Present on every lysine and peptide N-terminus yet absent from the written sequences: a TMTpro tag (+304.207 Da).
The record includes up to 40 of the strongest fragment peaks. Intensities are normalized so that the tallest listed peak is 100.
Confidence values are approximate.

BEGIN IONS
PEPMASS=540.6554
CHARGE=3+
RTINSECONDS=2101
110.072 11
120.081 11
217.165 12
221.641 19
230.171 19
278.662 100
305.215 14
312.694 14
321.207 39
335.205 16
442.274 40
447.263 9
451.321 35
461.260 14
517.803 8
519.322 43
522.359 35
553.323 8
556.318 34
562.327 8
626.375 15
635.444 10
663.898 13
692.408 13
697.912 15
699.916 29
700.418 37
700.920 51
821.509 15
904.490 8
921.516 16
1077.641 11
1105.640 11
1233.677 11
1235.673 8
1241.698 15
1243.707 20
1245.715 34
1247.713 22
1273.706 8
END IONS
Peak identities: {"451.32": "y1 +K", "522.36": "y2 +A", "635.44": "y3 +L", "447.26": "y5-H2O^2", "692.41": "b3-NH3", "921.52": "b5-CH4SO", "1105.64": "b7-CH4SO", "519.32": "p-CH4SO^3", "120.08": "imm F", "305.22": "cleaved tag"}
Leading candidate: RFTM(+15.99)ELAK [probable]
Chemical formula: C60[13C]14H124N14[15N]4O19S
Monoisotopic mass: 1618.9362 Da
Error: +5.0 ppm
Share of listed intensity explained: 23%
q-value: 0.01
Source protein: Glutamate dehydrogenase 1, mitochondrial (Glud1, P26443)
Species: Mus musculus
Precursor neutral mass: 1618.944 Da

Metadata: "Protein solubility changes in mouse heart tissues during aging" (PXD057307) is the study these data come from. Sample organism: Mus musculus. The study examines how protein solubility changes in mouse heart tissue with aging, profiling soluble and insoluble protein fractions. Samples from different ages were labeled with 18-plex TMT, pooled and fractionated, so each run holds all conditions. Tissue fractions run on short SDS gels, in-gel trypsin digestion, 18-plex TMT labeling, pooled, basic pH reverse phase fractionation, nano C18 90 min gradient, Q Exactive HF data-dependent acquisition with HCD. Sample details: material: heart tissue; fraction: 31. Enzymatic digestion was performed using trypsin. MS/MS on Q Exactive HF, fragmentation by HCD.